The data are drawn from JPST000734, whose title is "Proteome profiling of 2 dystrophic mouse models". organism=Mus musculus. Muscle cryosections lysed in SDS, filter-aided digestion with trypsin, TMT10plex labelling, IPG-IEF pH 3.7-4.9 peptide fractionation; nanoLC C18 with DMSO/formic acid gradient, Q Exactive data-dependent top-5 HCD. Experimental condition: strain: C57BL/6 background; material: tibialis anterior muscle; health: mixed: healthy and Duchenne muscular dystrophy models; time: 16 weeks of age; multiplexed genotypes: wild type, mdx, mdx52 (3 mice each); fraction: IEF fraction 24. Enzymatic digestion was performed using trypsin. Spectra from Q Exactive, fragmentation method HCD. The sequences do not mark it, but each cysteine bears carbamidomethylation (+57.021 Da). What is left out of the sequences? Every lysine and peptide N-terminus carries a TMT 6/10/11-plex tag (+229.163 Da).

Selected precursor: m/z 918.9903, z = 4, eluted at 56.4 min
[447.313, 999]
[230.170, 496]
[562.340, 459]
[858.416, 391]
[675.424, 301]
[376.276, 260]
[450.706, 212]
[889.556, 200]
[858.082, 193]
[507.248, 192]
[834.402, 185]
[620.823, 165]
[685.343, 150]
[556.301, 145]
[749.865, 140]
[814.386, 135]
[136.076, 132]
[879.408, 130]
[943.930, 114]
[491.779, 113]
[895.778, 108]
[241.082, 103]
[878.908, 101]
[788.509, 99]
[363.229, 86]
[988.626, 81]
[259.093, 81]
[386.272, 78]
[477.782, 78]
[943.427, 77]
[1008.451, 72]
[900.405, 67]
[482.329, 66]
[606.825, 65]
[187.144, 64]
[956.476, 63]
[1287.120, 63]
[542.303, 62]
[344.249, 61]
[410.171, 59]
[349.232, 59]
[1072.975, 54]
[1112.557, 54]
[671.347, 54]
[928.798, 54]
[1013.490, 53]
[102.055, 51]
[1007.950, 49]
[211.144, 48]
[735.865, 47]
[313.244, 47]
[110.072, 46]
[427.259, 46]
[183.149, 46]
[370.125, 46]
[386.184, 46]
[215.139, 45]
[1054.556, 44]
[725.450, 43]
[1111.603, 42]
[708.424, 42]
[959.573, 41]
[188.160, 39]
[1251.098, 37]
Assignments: 376.276 [y(1) +K], 447.313 [y(2) +A], 562.340 [y(3) +D], 675.424 [y(4) +L], 788.509 [y(5) +L], 889.556 [y(6) +T], 988.626 [y(7) +V], 386.272 [b(1) +R], 725.450 [b(4) +LPE], 363.229 [b(4)++], 427.259 [b(5)++ +Q], 491.779 [b(6)++ +E], 1111.603 [b(7) +E], 556.301 [b(7)++], 620.823 [b(8)++ +E], 685.343 [b(9)++ +E], 749.865 [b(10)++ +E], 814.386 [b(11)++ +E], 878.908 [b(12)++ +E], 943.427 [b(13)++ +E], 1007.950 [b(14)++ +E], 1251.098 [b(16)++ +EK], 834.402 [b(16)+++], 858.082 [b(17)+++ +A], 895.778 [b(18)+++ +L], 928.798 [b(19)+++ +V], 482.329 [b(2)-NH3], 708.424 [b(4)-NH3], 183.149 [LP-CO internal], 187.144 [TL-CO internal], 211.144 [LP internal], 215.139 [TL internal], 241.082 [EE-H2O internal], 259.093 [EE internal], 102.055 [imm E], 230.170 [intact tag], 858.416 [b(17)+++ 13C], 879.408 [b(12)++ 13C], 943.930 [b(13)++ 13C], 1008.451 [b(14)++ 13C]
Hits:
  RLPEQEEEEEEEEEEKALVTLLDAK	99%
Modifications: only the fixed ones | Theoretical neutral mass: 3671.9238 Da | Bond coverage: 21 of 24 | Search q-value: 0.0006 | Protein match: Protein phosphatase 1F (Ppm1f, Q8CGA0) | Protein's organism: Mus musculus | Neutral mass: 3671.932 Da | Residues the ladder does not order: L2-E4, E15-K16